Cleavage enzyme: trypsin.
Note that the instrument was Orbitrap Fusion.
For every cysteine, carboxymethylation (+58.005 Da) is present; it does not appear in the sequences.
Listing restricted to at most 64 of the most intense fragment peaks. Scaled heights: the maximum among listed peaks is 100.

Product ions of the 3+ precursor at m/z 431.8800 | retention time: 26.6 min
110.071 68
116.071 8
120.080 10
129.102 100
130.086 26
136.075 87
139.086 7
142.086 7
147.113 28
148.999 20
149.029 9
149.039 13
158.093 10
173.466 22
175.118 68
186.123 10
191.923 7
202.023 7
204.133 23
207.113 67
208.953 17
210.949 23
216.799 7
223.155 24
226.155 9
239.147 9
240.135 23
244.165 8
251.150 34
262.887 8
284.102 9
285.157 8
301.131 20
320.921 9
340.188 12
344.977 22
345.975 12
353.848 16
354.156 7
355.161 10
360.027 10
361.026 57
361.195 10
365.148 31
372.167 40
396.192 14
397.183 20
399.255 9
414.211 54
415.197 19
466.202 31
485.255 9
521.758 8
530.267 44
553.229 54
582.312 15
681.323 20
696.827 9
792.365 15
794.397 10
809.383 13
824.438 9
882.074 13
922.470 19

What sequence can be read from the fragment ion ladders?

The 3+ precursor at m/z 431.8800 corresponds to a neutral mass of 1292.618 Da.

y ions: C-terminus first, starting mass water plus a proton (19.018):
y1 147.113: +128.095 = K
y2 204.133: +57.020 = G
y3 365.148: +161.015 = C(+58.01)
y4 466.202: +101.054 = T
y5 553.229: +87.027 = S
y6 681.323: +128.094 = K
y7 809.383: +128.060 = Q
y8 922.470: +113.087 = L/I
Remainder from the last y ion to MH+: 371.16 = an unread stretch

b series, N-terminal end first, starting from the mass of a proton (1.007):
b? 372.167: +371.160 = an unread stretch
b? 485.255: +113.088 = L/I

What the steps support is {371.160}LQKSTCGK; they leave the rest open. L is written for L/I.

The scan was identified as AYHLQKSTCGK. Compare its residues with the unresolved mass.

- AYH: calculated 371.159, observed 371.160
Whole peptide: calculated 1292.618 Da, measured 1292.618.

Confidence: secure
Annotated peaks:
110.07: immonium H
129.10: y1-H2O
130.09: y1-NH3
136.08: immonium Y
147.11: y1
186.12: y2-H2O
204.13: y2
207.11: a2
223.16: int. HL-CO
251.15: int. HL
301.13: int. YH
353.85: y9³⁺
354.16: b3-H2O
365.15: y3
372.17: b3
396.19: y7-H2O²⁺
414.21: int. YHL
466.20: y4
485.26: b4
521.76: y9-NH3²⁺
530.27: y9²⁺
553.23: y5
681.32: y6
792.37: y7-NH3
809.38: y7
922.47: y8